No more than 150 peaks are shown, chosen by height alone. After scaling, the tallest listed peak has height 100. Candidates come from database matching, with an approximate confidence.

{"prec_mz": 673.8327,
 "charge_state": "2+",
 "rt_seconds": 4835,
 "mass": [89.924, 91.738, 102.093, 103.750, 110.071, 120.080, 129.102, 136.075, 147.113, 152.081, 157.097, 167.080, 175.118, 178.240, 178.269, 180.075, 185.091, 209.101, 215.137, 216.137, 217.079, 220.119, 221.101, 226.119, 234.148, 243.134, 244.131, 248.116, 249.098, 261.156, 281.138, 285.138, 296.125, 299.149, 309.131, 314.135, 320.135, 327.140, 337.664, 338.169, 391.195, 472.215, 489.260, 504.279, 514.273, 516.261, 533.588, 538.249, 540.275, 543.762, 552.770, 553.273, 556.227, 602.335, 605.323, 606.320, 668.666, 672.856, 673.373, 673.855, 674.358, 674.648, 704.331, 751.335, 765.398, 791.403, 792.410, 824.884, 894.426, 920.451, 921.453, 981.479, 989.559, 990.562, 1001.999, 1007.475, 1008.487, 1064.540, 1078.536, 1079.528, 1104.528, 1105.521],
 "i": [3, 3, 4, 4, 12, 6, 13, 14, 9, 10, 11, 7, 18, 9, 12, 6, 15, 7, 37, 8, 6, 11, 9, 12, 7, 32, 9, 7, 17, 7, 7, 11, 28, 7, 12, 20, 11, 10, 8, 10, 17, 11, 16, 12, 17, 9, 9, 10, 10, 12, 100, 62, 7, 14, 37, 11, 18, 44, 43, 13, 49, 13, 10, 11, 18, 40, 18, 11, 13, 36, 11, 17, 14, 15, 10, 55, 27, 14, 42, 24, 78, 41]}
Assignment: LEPSEWTISER (confident, 99%)
Mods: none | Elemental formula: C59H91N15O21 | Theoretical neutral mass: 1345.6514 Da | Share of listed intensity explained: 46% | Backbone bonds with an ion: 8 of 10 | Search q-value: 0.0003 | Residues the ladder does not order: L1-E2, S9-E10
What each peak is:
157.097,int PS-CO
167.080,int PS-H2O
175.118,y1+
185.091,int PS
215.137,a2+
243.134,b2+
296.125,int EPS-H2O
314.135,int EPS
391.195,y3+
504.279,y4+
538.249,b5-H2O+
543.762,y9-H2O++
552.770,y9++
553.273,y9++ iso1
605.323,y5+
791.403,y6+
792.410,y6+ iso1
920.451,y7+
921.453,y7+ iso1
1007.475,y8+
1008.487,y8+ iso1
1104.528,y9+

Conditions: Experimental condition: organism: Saccharomyces cerevisiae. The digestion used trypsin. The peptide ions were fragmented by HCD.